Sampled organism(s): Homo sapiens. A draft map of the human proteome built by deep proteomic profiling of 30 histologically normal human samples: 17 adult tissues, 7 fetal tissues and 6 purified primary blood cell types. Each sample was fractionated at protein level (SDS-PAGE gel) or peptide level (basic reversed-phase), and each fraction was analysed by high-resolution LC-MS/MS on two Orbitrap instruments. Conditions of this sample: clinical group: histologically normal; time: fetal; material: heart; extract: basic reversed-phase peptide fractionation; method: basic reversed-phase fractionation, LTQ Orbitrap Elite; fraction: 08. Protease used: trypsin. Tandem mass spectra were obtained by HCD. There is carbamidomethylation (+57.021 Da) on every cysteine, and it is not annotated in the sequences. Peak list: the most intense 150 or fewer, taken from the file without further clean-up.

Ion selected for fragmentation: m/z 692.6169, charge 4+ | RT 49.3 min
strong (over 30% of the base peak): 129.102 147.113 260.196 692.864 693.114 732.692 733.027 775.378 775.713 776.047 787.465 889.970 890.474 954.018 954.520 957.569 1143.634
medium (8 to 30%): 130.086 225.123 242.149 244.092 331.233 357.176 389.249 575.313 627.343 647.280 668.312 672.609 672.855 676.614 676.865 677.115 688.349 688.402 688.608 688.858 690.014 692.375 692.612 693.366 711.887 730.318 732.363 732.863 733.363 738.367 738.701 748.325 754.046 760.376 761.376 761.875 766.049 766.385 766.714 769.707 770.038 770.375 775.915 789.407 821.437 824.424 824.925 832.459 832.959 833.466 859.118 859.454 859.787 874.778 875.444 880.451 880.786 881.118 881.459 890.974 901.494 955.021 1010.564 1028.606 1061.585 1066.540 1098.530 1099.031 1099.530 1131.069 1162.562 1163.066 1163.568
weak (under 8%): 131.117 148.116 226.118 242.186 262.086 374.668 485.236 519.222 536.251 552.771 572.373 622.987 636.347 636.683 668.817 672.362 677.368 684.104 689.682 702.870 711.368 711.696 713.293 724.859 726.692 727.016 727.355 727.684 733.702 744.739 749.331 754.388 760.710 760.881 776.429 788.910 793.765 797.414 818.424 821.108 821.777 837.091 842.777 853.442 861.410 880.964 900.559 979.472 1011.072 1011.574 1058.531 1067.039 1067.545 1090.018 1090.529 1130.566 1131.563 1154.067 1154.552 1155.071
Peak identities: 129.102 (y1-H2O), 130.086 (y1-NH3), 147.113 (y1), 148.116 (y1 13C), 226.118 (b2-NH3), 242.186 (y2-H2O), 260.196 (y2), 331.233 (y3), 357.176 (int(DLQ)), 374.668 (b6^2), 519.222 (b4), 552.771 (b9^2), 572.373 (y5), 622.987 (b15^3), 636.347 (y16^3), 636.683 (y16^3 13C), 647.280 (b5), 676.614 (precursor-CH4SO^4), 676.865 (precursor-CH4SO^4 13C), 677.115 (precursor-CH4SO^4 13C2), 677.368 (precursor-CH4SO^4 13C3), 689.682 (b17^3), 690.014 (b17^3 13C), 692.612 (precursor^4), 692.864 (precursor^4 13C), 693.114 (precursor^4 13C2), 693.366 (precursor^4 13C3), 711.887 (y12^2), 730.318 (b6-H2O), 732.692 (b18^3), 733.027 (b18^3 13C), 733.363 (b18^3 13C2), 733.702 (b18^3 13C3), 748.325 (b6), 749.331 (b6 13C), 775.378 (b19^3), 775.713 (b19^3 13C), 775.915 (y13^2), 776.047 (b19^3 13C2), 797.414 (b7-CH4SO), 832.459 (y14^2), 832.959 (y14^2 13C), 833.466 (y14^2 13C2), 861.410 (b7), 880.451 (y22^3), 880.786 (y22^3 13C), 880.964 (y15-H2O^2), 881.118 (y22^3 13C2), 881.459 (y22^3 13C3), 889.970 (y15^2), 890.474 (y15^2 13C), 890.974 (y15^2 13C2), 901.494 (y8), 954.018 (y16^2), 954.520 (y16^2 13C), 955.021 (y16^2 13C2), 1010.564 (y17^2), 1011.072 (y17^2 13C), 1011.574 (y17^2 13C2), 1090.018 (b18-NH3^2), 1090.529 (b18-NH3^2 13C), 1098.530 (b18^2), 1099.031 (b18^2 13C), 1099.530 (b18^2 13C2), 1162.562 (b19^2), 1163.066 (b19^2 13C), 1163.568 (b19^2 13C2)
Top candidate: KNM[+15.9949]EQTIKDLQHRLDEAEQIALK
Reliability: 0.99
Modifications: oxidation on M3; Elemental formula: C117H199N35O40S; Calculated mass: 2766.4334 Da; Matched intensity: 60%; Bonds covered: 16 of 22; Observed mass: 2766.438 Da